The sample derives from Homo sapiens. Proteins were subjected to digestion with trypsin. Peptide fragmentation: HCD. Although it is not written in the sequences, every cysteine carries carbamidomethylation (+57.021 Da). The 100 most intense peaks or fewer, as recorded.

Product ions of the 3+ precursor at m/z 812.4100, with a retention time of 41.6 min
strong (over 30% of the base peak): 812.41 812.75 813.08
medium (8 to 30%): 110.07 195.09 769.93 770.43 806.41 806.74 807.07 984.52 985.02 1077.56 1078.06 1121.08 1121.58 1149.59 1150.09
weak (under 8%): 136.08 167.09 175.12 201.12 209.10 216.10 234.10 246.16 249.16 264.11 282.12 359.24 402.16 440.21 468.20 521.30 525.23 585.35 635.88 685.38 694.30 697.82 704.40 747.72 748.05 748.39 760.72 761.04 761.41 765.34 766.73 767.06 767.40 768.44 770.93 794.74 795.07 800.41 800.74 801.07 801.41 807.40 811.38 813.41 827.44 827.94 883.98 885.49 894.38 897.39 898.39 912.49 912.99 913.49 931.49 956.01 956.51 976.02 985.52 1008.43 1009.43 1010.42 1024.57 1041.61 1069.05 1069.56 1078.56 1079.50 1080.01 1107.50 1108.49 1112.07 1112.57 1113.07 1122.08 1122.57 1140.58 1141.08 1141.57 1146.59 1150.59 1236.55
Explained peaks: 110.07 = immonium H, 167.09 = a2, 175.12 = y1, 195.09 = b2, 246.16 = y2, 264.11 = b3-H2O, 282.12 = b3, 440.21 = a4, 468.20 = b4, 521.30 = y8²⁺, 525.23 = b5, 585.35 = y9²⁺, 635.88 = y10²⁺, 697.82 = b13²⁺, 704.40 = y11²⁺, 747.72 = y19³⁺, 748.05 = y19³⁺ iso1, 748.39 = y19³⁺ iso2, 761.41 = y12-NH3²⁺, 766.73 = y20³⁺, 767.06 = y20³⁺ iso1, 767.40 = y20³⁺ iso2, 769.93 = y12²⁺, 770.43 = y12²⁺ iso1, 770.93 = y12²⁺ iso2, 806.41 = prec-H2O³⁺, 806.74 = prec-H2O³⁺ iso1, 807.07 = prec-H2O³⁺ iso2, 807.40 = prec-H2O³⁺ iso3, 812.41 = prec³⁺, 812.75 = prec³⁺ iso1, 813.08 = prec³⁺ iso2, 813.41 = prec³⁺ iso3, 827.44 = y13²⁺, 827.94 = y13²⁺ iso1, 883.98 = y14²⁺, 897.39 = b9, 898.39 = b9 iso1, 912.49 = y15²⁺, 912.99 = y15²⁺ iso1, 913.49 = y15²⁺ iso2, 956.01 = y16²⁺, 956.51 = y16²⁺ iso1, 976.02 = y17-NH3²⁺, 984.52 = y17²⁺, 985.02 = y17²⁺ iso1, 985.52 = y17²⁺ iso2, 1024.57 = y8-NH3, 1041.61 = y8, 1069.05 = y18-NH3²⁺, 1077.56 = y18²⁺, 1078.06 = y18²⁺ iso1, 1078.56 = y18²⁺ iso2, 1112.07 = y19-H2O²⁺, 1112.57 = y19-H2O²⁺ iso1, 1113.07 = y19-H2O²⁺ iso2, 1121.08 = y19²⁺, 1121.58 = y19²⁺ iso1, 1122.08 = y19²⁺ iso2, 1140.58 = y20-H2O²⁺, 1141.08 = y20-H2O²⁺ iso1, 1141.57 = y20-H2O²⁺ iso2, 1149.59 = y20²⁺, 1150.09 = y20²⁺ iso1, 1150.59 = y20²⁺ iso2
Possible identities:
  HGSWGSGLDMHTKPW(ox)IRARAR (prob. 0.80)
  HGSWGSGLDMHTKP(ox)WIRARAR (prob. 0.10)
Source protein: S-methylmethionine--homocysteine S-methyltransferase BHMT2 (BHMT2, Q9H2M3)
Position in protein: 319-339
Species: Homo sapiens
Measured neutral mass: 2434.208 Da